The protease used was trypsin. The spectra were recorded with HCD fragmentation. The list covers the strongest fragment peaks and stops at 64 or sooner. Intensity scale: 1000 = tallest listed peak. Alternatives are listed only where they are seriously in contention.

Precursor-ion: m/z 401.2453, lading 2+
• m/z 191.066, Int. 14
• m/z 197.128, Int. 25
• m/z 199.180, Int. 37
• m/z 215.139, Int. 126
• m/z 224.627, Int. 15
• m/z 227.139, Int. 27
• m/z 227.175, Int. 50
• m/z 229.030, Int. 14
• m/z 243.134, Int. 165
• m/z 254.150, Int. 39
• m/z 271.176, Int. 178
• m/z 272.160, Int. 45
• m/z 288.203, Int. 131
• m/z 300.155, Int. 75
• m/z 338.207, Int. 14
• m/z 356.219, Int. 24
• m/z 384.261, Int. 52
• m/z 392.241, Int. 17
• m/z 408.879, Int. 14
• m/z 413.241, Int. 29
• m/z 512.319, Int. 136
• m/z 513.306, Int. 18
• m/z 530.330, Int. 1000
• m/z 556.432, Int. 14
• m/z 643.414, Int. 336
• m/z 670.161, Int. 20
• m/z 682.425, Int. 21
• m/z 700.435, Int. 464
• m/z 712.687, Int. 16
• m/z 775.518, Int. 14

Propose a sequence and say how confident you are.
* TGIEIIR - high

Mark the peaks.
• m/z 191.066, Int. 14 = unknown
• m/z 197.128, Int. 25 = unknown
• m/z 199.180, Int. 37 = internal II-28
• m/z 215.139, Int. 126 = internal IE-28
• m/z 224.627, Int. 15 = unknown
• m/z 227.139, Int. 27 = unknown
• m/z 227.175, Int. 50 = internal II
• m/z 229.030, Int. 14 = unknown
• m/z 243.134, Int. 165 = internal IE
• m/z 254.150, Int. 39 = b3-18
• m/z 271.176, Int. 178 = y2-17
• m/z 272.160, Int. 45 = b3
• m/z 288.203, Int. 131 = y2
• m/z 300.155, Int. 75 = internal GIE
• m/z 338.207, Int. 14 = internal IEI-18
• m/z 356.219, Int. 24 = internal IEI
• m/z 384.261, Int. 52 = y3-17
• m/z 392.241, Int. 17 = precursor-18(2+)
• m/z 408.879, Int. 14 = unknown
• m/z 413.241, Int. 29 = internal GIEI
• m/z 512.319, Int. 136 = y4-18
• m/z 513.306, Int. 18 = y4-17
• m/z 530.330, Int. 1000 = y4
• m/z 556.432, Int. 14 = unknown
• m/z 643.414, Int. 336 = y5
• m/z 670.161, Int. 20 = unknown
• m/z 682.425, Int. 21 = y6-18
• m/z 700.435, Int. 464 = y6
• m/z 712.687, Int. 16 = unknown
• m/z 775.518, Int. 14 = unknown

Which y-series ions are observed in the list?
y2, y4, y5 and y6.

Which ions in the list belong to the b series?
b3.

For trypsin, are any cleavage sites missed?
Count: 0.

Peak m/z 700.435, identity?
You are looking at y6 at m/z 700.435, which corresponds to the last 6 residues (GIEIIR), charge 1+.